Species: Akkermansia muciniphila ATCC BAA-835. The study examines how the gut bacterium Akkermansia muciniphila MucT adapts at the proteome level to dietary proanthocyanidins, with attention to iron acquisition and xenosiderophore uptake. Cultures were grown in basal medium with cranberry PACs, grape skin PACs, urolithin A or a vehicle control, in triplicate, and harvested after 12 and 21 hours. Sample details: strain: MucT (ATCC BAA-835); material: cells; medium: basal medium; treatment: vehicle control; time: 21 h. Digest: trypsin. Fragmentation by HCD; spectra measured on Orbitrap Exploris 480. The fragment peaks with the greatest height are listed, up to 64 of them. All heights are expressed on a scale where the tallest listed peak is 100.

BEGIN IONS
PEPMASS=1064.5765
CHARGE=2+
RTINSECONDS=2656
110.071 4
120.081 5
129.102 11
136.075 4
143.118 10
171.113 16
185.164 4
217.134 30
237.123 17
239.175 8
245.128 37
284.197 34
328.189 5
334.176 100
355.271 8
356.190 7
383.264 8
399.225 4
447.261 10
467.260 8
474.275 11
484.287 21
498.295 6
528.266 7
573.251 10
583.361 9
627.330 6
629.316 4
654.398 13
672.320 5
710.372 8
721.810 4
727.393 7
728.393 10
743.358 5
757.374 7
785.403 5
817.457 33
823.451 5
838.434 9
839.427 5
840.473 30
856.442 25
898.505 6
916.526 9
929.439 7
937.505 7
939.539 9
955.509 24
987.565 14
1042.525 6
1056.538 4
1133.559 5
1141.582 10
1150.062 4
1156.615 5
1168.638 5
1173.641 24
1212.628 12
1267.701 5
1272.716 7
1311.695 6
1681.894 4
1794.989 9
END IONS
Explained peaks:
| m/z | ion |
|---|---|
| 334.176 | y3 |
| 245.128 | internal-PF |
| 284.197 | b3 |
| 817.457 | y7 |
| 217.134 | internal-PF-28 |
| 856.442 | b8 |
| 955.509 | b9 |
| 1173.641 | y10 |
| 484.287 | internal-KQNL |
| 237.123 | y2 |
| 171.113 | b2 |
| 987.565 | y9 |
| 1212.628 | b11 |
| 1141.582 | b10 |
| 447.261 | y4 |
| 143.118 | a2 |
| 916.526 | y8 |
| 838.434 | b8-18 |
| 1794.989 | b16 |
| 710.372 | b7-18 |
| 383.264 | b4 |
| 355.271 | a4 |
| 937.505 | b9-18 |
| 356.190 | internal-QNL |
| 1272.716 | y11 |
| 1311.695 | b12 |
| 627.330 | b6 |
| 498.295 | b5 |
| 1156.615 | y10-17 |
| 328.189 | internal-LVD |
| 120.081 | imm F |
| 399.225 | internal-ALVD |
| 1681.894 | b15 |
Ranking:
- VALVDETQVWAVKQNLPFA (prob. 99%)
Modified residues: none; Molecular formula: C99H154N24O28; Calculated monoisotopic mass: 2127.1364 Da; Share of listed intensity explained: 70%; Cleavages seen: 13 of 18; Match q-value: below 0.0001; Protein match: Large ribosomal subunit protein bL35 (rpmI, B2ULJ0); Position in protein: 51-69; Species: Akkermansia muciniphila; Precursor neutral mass: 2127.138 Da